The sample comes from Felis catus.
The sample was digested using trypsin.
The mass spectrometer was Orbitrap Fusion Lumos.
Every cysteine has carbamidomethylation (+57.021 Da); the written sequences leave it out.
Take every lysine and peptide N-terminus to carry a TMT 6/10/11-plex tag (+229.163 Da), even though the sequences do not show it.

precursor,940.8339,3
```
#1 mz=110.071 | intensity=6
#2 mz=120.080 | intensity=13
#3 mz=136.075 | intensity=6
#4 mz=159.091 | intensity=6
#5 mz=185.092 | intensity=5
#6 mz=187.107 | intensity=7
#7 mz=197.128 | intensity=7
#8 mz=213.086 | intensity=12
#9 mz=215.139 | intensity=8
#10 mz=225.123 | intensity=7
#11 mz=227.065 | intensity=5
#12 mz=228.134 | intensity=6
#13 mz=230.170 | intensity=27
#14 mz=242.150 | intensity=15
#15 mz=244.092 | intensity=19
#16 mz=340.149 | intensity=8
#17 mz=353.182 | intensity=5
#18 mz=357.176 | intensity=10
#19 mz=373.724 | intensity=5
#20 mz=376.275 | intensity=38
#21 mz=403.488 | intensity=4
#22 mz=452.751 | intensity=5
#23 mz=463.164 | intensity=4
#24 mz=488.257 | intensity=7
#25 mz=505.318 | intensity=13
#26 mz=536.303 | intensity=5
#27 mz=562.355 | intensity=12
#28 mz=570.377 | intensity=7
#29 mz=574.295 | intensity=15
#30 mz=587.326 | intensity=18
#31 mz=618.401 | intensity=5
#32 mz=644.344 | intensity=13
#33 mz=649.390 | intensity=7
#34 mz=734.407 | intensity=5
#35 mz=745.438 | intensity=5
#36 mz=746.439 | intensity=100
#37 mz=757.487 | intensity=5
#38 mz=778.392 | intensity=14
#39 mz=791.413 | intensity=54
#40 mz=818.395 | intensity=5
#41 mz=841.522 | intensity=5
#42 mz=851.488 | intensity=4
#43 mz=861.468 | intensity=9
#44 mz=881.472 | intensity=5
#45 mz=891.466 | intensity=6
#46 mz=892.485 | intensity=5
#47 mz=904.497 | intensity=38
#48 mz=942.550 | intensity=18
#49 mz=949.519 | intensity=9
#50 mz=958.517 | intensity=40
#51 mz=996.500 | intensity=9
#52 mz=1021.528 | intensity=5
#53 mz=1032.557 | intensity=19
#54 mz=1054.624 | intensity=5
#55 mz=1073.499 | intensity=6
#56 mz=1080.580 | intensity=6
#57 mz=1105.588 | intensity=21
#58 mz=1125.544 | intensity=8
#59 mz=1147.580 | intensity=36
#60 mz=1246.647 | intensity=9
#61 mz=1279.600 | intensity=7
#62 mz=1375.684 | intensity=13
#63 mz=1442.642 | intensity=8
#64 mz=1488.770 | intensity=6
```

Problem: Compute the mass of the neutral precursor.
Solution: It is 2819.480 Da, since (m/z − 1.00728) × 3 gives that value.

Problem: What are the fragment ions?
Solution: 120.080 -> imm(F) | 159.091 -> imm(W) | 185.092 -> PS internal | 213.086 -> PD internal | 228.134 -> QV internal | 230.170 -> whole tag | 242.150 -> LQ internal | 244.092 -> QD internal | 357.176 -> LQD internal | 373.724 -> y4++ | 376.275 -> y1 | 488.257 -> b2 | 562.355 -> y2 | 587.326 -> b3 | 644.344 -> b4 | 649.390 -> y3 | 746.439 -> y4 | 791.413 -> b5 | 861.468 -> y5 | 904.497 -> b6 | 958.517 -> y6 | 1032.557 -> b7 | 1105.588 -> y7 | 1147.580 -> b8 | 1246.647 -> b9 | 1375.684 -> b10 | 1488.770 -> b11

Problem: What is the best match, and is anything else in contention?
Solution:
* EEVGFLQDVELQVFPDPSWK: firm, 99%

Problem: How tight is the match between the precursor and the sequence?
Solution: Calculation gives m/z 940.8335, hence an error of +0.4 ppm.